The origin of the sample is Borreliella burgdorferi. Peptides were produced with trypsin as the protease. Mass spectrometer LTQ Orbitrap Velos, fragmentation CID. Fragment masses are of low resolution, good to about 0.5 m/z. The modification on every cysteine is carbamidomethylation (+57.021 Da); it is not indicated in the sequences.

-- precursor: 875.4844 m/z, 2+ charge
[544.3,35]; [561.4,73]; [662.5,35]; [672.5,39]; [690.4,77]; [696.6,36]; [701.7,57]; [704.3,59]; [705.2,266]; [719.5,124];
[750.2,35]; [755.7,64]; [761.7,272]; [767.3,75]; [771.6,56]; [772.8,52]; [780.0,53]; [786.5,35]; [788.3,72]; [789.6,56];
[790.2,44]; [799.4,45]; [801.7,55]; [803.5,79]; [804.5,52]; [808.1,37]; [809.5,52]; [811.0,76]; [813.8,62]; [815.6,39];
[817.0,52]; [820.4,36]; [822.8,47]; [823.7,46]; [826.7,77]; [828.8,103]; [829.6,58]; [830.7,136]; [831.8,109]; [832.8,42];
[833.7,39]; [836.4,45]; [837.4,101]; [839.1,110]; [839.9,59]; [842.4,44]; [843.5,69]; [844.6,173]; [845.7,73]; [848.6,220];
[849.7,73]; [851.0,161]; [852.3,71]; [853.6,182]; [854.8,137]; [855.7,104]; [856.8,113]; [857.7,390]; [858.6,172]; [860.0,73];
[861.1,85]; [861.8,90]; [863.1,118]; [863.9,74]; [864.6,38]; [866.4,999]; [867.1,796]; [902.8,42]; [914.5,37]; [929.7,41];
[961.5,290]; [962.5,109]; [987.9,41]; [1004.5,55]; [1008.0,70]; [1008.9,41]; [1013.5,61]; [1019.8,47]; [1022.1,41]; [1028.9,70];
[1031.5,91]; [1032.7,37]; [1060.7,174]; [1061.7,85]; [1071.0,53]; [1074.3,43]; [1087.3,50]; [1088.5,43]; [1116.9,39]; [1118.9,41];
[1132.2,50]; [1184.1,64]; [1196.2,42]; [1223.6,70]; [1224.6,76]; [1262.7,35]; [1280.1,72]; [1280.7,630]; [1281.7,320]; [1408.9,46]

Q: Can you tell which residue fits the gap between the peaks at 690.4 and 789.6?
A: Observed 99.2, residue mass 99.1, matched to valine (V).

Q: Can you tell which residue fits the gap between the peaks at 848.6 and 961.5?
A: Gap 112.9: leucine or isoleucine (L/I), residue mass 113.1.

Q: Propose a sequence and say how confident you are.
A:
- EVLKGYVLEGTLTAEK (99%)

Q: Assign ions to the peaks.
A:
561.4	y5
672.5	b6-H2O
690.4	b6
705.2	y13^2+
719.5	y7
761.7	y14^2+ or a7
789.6	b7
848.6	y8
849.7	y8 M+1
866.4	precursor-H2O^2+
961.5	y9
962.5	y9 M+1
1031.5	b9
1032.7	b9 M+1
1060.7	y10
1061.7	y10 M+1
1262.7	y12-H2O
1280.7	y12
1281.7	y12 M+1
1408.9	y13

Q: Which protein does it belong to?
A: Outer surface protein A (ospA, P0CL66), residues 160 to 175.